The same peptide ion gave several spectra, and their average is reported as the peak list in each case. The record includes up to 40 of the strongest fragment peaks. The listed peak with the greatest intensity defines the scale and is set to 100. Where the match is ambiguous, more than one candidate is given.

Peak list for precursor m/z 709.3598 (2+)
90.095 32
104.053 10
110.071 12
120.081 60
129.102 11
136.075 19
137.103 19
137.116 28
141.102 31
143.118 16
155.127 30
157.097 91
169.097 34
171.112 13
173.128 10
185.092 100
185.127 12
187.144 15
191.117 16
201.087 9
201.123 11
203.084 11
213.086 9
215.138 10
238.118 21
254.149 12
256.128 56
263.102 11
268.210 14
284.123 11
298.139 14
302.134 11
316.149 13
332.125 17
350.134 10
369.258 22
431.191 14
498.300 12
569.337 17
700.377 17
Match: SPAFDSIMAETLK[+8.0142]
Confidence: secure, 99%
PTMs: a heavy SILAC label on K13; Calculated mass: 1416.7050 Da; Cleavages seen: 8 of 12; Source protein: Periplasmic oligopeptide-binding protein OppA (oppA, P23843); Location: 469-481; Species: Escherichia coli; Order taken from the database: S1-P2, F4-I7
Identified fragments: 155.127 (y1), 268.210 (y2), 369.258 (y3), 498.300 (y4), 569.337 (y5), 700.377 (y6), 185.092 (b2), 256.128 (b3), 137.116 (y1-18), 238.118 (b3-18), 157.097 (a2), 141.102 (PA-28 internal), 169.097 (PA internal), 173.128 (SI-28 internal), 187.144 (TL-28 internal), 201.087 (AE internal), 201.123 (SI internal), 203.084 (MA internal), 215.138 (TL internal), 263.102 (FD internal), 284.123 (AET-18 internal), 298.139 (DSI-18 internal), 302.134 (AET internal), 316.149 (DSI internal), 332.125 (MAE internal), 350.134 (FDS internal), 431.191 (PAFD internal), 104.053 (imm(M)), 120.081 (imm(F))

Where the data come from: Sample origin: Escherichia coli. The peptide ions were fragmented by HCD.